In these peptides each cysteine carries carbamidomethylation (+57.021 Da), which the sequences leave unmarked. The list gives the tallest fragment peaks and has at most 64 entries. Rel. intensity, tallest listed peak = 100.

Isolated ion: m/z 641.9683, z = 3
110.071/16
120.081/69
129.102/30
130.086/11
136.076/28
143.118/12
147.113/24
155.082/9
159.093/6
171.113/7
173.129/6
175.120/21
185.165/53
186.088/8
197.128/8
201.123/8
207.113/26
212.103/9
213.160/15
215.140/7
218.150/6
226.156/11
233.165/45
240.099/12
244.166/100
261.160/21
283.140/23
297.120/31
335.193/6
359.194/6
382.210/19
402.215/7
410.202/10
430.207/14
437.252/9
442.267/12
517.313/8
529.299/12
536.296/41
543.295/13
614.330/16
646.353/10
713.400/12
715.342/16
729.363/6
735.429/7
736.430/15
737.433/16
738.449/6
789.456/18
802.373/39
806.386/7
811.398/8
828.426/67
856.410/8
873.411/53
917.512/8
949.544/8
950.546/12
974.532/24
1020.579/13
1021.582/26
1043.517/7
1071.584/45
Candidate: LAESHVESASNMEQLTR with a sodium ion in place of a proton (+21.982 Da); the site is not settled (prob. 30%); GLPSPYNM[+15.9949]SSAPGSRSGSR (prob. 5%); something else (prob. 65%)
Assigned peaks (first sequence): 175.12 y1 +R, 517.31 y4 +QLT, 646.35 y5 +E, 873.41 y7-H2O, 110.07 imm. H

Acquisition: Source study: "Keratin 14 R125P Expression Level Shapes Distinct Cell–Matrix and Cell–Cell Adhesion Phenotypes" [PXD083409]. Material from Homo sapiens was analysed. Experimental condition: material: integrin adhesion complexes from keratinocytes; time: 72 h culture; extract: DTBP-crosslinked integrin adhesion complex isolation, in-gel trypsin digestion. Protein digestion was performed with trypsin. Spectrometer: Q Exactive HF.